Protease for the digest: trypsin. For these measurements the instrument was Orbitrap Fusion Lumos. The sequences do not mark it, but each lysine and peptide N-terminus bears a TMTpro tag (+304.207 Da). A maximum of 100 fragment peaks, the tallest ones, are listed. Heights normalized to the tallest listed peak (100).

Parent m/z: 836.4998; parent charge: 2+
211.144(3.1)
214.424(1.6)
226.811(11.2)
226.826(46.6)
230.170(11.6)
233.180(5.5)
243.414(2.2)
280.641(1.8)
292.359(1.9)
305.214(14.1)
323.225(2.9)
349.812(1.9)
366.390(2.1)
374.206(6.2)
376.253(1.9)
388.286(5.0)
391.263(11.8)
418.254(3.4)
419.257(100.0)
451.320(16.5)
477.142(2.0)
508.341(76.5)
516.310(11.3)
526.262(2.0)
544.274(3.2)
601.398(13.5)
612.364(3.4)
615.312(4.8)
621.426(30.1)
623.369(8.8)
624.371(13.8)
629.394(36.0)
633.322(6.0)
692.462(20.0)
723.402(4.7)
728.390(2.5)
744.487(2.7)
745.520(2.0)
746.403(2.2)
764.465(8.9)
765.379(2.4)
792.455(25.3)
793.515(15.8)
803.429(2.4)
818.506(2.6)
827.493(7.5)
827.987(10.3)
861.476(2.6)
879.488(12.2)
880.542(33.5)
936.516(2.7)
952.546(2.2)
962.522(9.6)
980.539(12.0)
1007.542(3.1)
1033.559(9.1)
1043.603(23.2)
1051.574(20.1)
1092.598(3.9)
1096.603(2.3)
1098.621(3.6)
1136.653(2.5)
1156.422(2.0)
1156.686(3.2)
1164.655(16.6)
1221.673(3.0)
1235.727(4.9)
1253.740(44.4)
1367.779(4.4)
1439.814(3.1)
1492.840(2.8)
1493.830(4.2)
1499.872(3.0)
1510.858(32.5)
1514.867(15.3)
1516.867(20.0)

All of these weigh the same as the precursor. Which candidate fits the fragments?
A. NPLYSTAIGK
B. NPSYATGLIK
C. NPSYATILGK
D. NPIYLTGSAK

Answer: A
Series b and y, matched ions: 18 for A, 6 for B, 10 for C and 10 for D.

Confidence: 99%
Peak labels: 211.144 is int PL | 305.214 is whole tag | 374.206 is int PLY | 391.263 is a1 | 419.257 is b1 | 451.320 is y1 | 508.341 is y2 | 516.310 is b2 | 601.398 is a3 | 612.364 is b3-NH3 | 621.426 is y3 | 629.394 is b3 | 633.322 is int PLYSTA | 692.462 is y4 | 764.465 is a4 | 792.455 is b4 | 793.515 is y5 | 827.493 is prec-H2O²⁺ | 827.987 is prec-NH3²⁺ | 861.476 is b5-H2O | 879.488 is b5 | 880.542 is y6 | 952.546 is a6 | 962.522 is b6-H2O | 980.539 is b6 | 1033.559 is b7-H2O | 1043.603 is y7 | 1051.574 is b7 | 1156.686 is y8 | 1164.655 is b8 | 1221.673 is b9 | 1235.727 is y9-H2O | 1253.740 is y9